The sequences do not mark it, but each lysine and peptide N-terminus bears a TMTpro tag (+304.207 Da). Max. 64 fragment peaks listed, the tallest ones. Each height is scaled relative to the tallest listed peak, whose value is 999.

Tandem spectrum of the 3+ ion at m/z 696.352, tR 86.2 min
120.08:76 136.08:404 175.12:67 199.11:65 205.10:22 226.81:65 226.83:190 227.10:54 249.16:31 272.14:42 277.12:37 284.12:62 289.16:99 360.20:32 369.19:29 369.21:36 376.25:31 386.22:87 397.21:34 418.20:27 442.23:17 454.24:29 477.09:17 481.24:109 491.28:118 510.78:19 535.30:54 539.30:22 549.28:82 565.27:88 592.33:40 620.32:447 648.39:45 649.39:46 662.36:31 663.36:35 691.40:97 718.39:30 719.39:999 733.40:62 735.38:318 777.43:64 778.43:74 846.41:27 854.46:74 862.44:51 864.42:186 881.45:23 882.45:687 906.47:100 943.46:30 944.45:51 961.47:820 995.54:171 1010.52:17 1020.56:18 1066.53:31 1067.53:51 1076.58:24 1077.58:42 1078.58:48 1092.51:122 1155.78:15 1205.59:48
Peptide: ADEVYLMPEGLFENR
Probability correct: 99%
Other possibilities: none close
Modifications: only the fixed ones; Chemical formula: C87[13C]7H144N20[15N]2O29S; Backbone bonds with an ion: 13 of 14; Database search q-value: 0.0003; Neutral mass: 2086.034 Da
Identified fragments:
120.08 → Imm-F
136.08 → Imm-Y
175.12 → y1
199.11 → internal PE-CO
227.10 → internal PE
272.14 → y2-NH3
277.12 → internal FE
284.12 → internal PEG
289.16 → y2
376.25 → b1
397.21 → internal PEGL
418.20 → y3
481.24 → y8^2+
491.28 → b2
565.27 → y4
592.33 → a3
620.32 → b3
691.40 → a4
719.39 → b4
735.38 → y6
846.41 → y7-H2O
854.46 → a5
864.42 → y7
882.45 → b5
943.46 → y8-H2O
944.45 → y8-NH3
961.47 → y8
995.54 → b6
1092.51 → y9
1205.59 → y10
Probable second peptide in the scan: TELEELGFEALYPNR/3 at m/z 695.70, with y3 386.22, b2 535.30, y4 549.28, b3 648.39, y5 662.36, y6 733.40, b4 777.43, y7 862.44, b5 906.47, y9 1066.53, b7 1076.58

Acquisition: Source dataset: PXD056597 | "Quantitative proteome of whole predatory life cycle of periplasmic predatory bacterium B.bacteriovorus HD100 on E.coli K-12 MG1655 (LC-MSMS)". Source species: Bdellovibrio bacteriovorus HD100. Sample details: strain: HD100 and K-12 MG1655; material: cell pellet; genotype: wild type; medium: Ca/HEPES buffer. The sample was digested using trypsin. Acquired on Orbitrap Fusion Lumos.